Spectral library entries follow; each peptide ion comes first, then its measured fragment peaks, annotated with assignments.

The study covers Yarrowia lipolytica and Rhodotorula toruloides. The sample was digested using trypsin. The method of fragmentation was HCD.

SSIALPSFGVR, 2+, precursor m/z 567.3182
1036.536 : 4; 959.560 : 3 = y(9); 949.508 : 3; 878.470 : 3; 846.480 : 35 = y(8); 779.402 : 7;
775.443 : 22 = y(7); 764.443 : 2; 743.880 : 2; 743.376 : 1; 710.875 : 1; 710.370 : 1;
688.858 : 1; 662.360 : 100 = y(6); 645.334 : 2 = y(6)-NH3; 644.347 : 1 = y(6)-H2O; 565.307 : 2 = y(5); 472.276 : 4 = b(5);
454.265 : 5 = b(5)-H2O; 444.280 : 5 = a(5); 436.254 : 2; 427.255 : 2; 426.270 : 2; 388.225 : 3 = y(7)++;
367.232 : 1; 359.192 : 22 = b(4); 356.216 : 1; 341.181 : 9 = b(4)-H2O; 331.684 : 4 = y(6)++; 331.199 : 2 = a(4);
327.201 : 2; 323.170 : 3 = y(6)-NH3++; 298.212 : 1 = int IAL; 288.155 : 10 = b(3); 272.160 : 2 = int SIA; 270.144 : 18 = b(3)-H2O;
256.128 : 3; 253.189 : 1; 238.117 : 2; 215.139 : 2; 187.143 : 3; 185.164 : 2;
185.128 : 5 = int IA; 185.091 : 2 = int PS; 178.321 : 1; 175.118 : 2 = y(1); 175.071 : 2 = b(2); 173.128 : 1;
157.133 : 2 = int IA-CO; 157.096 : 1 = int GV; 147.076 : 1 = a(2); 120.080 : 1 = imm F
Certainty: 99%